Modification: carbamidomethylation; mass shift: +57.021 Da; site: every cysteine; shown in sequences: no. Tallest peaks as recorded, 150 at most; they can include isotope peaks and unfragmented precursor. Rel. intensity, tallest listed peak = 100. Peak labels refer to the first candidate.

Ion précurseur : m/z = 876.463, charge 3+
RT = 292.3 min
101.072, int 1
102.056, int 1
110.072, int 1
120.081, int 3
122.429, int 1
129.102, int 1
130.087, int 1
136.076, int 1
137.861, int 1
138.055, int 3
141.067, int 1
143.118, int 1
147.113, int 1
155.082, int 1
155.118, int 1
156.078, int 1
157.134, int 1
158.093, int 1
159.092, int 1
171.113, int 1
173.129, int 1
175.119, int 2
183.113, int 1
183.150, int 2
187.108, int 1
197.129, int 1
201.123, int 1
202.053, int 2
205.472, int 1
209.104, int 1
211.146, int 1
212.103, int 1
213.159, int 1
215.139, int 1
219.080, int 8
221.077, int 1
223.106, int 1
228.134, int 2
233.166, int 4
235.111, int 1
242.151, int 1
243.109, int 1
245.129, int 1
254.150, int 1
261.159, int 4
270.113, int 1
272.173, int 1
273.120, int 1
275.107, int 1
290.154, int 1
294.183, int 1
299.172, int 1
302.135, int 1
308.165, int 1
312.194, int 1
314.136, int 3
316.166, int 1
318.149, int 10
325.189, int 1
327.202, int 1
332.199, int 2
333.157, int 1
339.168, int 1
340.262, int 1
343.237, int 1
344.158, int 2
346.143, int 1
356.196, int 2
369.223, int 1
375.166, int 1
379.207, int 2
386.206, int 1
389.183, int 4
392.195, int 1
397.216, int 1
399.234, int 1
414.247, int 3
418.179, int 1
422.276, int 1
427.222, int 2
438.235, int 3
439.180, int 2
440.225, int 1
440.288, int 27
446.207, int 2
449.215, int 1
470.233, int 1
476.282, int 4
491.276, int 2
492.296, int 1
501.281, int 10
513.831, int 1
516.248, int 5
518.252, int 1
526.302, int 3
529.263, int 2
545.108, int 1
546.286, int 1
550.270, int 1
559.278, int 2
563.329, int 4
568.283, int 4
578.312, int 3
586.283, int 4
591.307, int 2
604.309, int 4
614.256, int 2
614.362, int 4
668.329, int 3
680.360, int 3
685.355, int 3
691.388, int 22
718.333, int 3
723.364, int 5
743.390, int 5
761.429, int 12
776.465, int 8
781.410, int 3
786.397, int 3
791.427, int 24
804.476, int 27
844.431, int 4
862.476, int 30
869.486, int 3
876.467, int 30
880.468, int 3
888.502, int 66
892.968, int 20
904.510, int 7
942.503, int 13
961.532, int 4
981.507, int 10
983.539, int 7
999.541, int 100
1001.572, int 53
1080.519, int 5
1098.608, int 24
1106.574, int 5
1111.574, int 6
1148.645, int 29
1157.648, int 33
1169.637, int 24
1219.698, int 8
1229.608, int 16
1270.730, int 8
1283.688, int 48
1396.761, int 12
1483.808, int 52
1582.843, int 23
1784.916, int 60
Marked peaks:
| m/z | ion |
|---|---|
| 101.072 | imm. Q |
| 110.072 | imm. H |
| 120.081 | imm. F |
| 143.118 | int VA-CO |
| 155.082 | b2-CH4SO |
| 158.093 | y1-NH3 |
| 171.113 | int VA |
| 173.129 | int SL-CO |
| 175.119 | y1 |
| 183.113 | int SL-H2O |
| 187.108 | int VS |
| 201.123 | int SL |
| 213.159 | int LV |
| 219.080 | b2 |
| 228.134 | int NL |
| 233.166 | int FL-CO |
| 243.109 | int QN |
| 254.150 | b3-CH4SO |
| 261.159 | int FL |
| 290.154 | a3 |
| 299.172 | y6-NH3^2 |
| 302.135 | int VSD |
| 318.149 | b3 |
| 325.189 | b4-CH4SO |
| 327.202 | int NLV |
| 356.196 | int QNL |
| 386.206 | int SLNA |
| 389.183 | b4 |
| 397.216 | y4-NH3 |
| 414.247 | y4 |
| 446.207 | int M(ox)VAQ |
| 491.276 | y9-H2O^2 |
| 501.281 | y5 |
| 614.256 | b6-NH3 |
| 614.362 | y6 |
| 761.429 | y7 |
| 862.476 | y8 |
| 892.968 | y17^2 |
| 942.503 | y18^2 |
| 981.507 | b10-CH4SO |
| 999.541 | y9 |
| 1098.608 | y10 |
| 1111.574 | y21-NH3^2 |
| 1169.637 | y11 |
| 1283.688 | y12 |
| 1396.761 | y13 |
| 1483.808 | y14 |
| 1784.916 | y17 |
Interpretation: AM(ox)VAQNLVSDVSLNAVHTFLSPAAR
Confidence in the match: 0.99
Other contenders: -
Formula: C114H187N33O36S; Monoisotopic mass: 2626.3537 Da; Bond coverage: 17 of 24; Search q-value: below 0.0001; Protein: Transcription elongation factor SPT6 (BN1205_092990, B6K9Y2); Protein's organism: Toxoplasma gondii; Observed mass: 2626.367 Da

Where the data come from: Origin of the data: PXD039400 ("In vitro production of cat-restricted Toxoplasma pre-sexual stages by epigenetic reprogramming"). Species in the dataset: Homo sapiens and Toxoplasma gondii RH. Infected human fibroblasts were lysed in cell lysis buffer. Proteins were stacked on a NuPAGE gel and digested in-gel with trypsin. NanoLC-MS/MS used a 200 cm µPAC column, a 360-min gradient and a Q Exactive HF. Recorded for this sample: strain: RH AP2XII-1 mAID / AP2XI-2 mAID; material: infected human foreskin fibroblast cells; genotype: AP2XII-1 and AP2XI-2 conditional double knockdown (auxin-inducible degron); treatment: indole-3-acetic acid (AP2 depletion); time: 48 h; medium: DMEM with 10% fetal bovine serum. The digestion used trypsin. MS used: Q Exactive HF.